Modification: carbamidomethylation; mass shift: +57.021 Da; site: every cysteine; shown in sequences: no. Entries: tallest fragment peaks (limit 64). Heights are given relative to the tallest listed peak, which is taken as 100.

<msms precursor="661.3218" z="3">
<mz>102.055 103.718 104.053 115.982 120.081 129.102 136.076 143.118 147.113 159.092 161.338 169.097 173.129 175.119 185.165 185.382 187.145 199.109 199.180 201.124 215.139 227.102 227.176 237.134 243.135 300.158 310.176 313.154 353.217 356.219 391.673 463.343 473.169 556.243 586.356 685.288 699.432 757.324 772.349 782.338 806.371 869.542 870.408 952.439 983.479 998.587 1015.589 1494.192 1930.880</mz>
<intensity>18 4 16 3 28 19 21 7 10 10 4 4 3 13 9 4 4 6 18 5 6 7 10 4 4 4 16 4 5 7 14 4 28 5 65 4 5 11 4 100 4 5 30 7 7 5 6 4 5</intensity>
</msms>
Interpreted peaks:
147.113	y1 +K
310.176	y2 +Y
556.243	y4 +MD
685.288	y5 +E
782.338	y6 +P
391.673	y6++
952.439	y8 +GI
757.324	y13++
227.176	b2 +LL
356.219	b3 +E
129.102	y1-H2O
199.180	a2
199.109	PE-CO internal
215.139	LE-CO internal
227.102	PE internal
243.135	LE internal
473.169	PEMD internal
102.055	Imm-E
104.053	Imm-M
136.076	Imm-Y
Candidate: LLEIETEAMGIPEMDYK (almost certain)
PTMs: none
Formula: C87H140N18O30S2
Cleavages seen: 9 of 16
Protein's organism: Trypanosoma brucei
Precursor neutral mass: 1980.944 Da
Order not fixed by the main ion series: E5-M9, G10-I11, M14-D15

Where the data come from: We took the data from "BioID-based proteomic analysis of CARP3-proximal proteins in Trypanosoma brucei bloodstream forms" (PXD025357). Organism(s): Trypanosoma brucei. Sample details: material: cells; time: bloodstream form. The digest was prepared with trypsin. Acquired on Q Exactive. The peak lists were processed by MaxQuant, which moves fragments of known charge to their 1+ m/z.